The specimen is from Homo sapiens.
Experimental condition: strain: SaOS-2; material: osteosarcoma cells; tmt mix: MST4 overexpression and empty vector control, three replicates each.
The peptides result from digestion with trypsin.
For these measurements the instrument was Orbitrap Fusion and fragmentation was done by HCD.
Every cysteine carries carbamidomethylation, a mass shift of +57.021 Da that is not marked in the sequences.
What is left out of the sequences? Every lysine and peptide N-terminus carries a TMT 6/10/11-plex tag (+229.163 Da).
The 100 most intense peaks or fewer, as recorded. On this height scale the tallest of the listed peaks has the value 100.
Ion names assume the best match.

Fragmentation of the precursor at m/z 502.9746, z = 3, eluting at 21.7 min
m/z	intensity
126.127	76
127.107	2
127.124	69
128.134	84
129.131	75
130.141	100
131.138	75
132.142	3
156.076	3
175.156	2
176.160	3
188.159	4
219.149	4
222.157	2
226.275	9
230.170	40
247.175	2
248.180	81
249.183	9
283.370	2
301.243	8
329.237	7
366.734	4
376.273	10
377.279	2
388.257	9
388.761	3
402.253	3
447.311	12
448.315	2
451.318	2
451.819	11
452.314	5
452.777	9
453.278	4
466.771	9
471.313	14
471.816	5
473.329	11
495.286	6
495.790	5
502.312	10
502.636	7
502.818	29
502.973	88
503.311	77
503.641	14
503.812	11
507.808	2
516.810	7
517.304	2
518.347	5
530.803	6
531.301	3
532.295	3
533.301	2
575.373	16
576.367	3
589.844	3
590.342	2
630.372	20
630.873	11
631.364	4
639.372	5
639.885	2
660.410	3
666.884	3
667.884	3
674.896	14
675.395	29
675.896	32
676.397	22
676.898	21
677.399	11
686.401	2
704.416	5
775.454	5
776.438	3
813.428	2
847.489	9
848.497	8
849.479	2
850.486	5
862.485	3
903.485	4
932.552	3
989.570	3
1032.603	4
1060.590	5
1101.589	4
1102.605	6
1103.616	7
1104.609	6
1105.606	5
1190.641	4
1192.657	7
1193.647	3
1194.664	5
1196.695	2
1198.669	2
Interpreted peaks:
- y1 +K, 376.273
- y2 +A, 447.311
- y3 +Q, 575.373
- y4 +E, 704.416
- b3^2 +KES, 402.253
- b4 +E, 932.552
- b4^2, 466.771
- b5 +Q, 1060.590
- b5^2, 530.803
- y4-18, 686.401
- a5, 1032.603
- precursor^3, 502.973
- cleaved tag, 230.170
- reporter, 126.127
- reporter, 127.124
- reporter, 128.134
- reporter, 129.131
- reporter, 130.141
- reporter, 131.138
- reporter 13C, 132.142
- y1 13C, 377.279
- y2 13C, 448.315
- precursor^3 13C, 503.311
- precursor^3 13C2, 503.641
- b5^2 13C, 531.301
Best hit: KESEQAK
Confidence in the match: strong, 90%
Modifications: only the fixed ones; Monoisotopic mass: 1505.9022 Da; Precursor mass error: -0.1 ppm; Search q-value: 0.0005; Protein match: Ubiquitin carboxyl-terminal hydrolase 8 (USP8, P40818); Precursor neutral mass: 1505.902 Da; Stretches of unproven order: K1-S3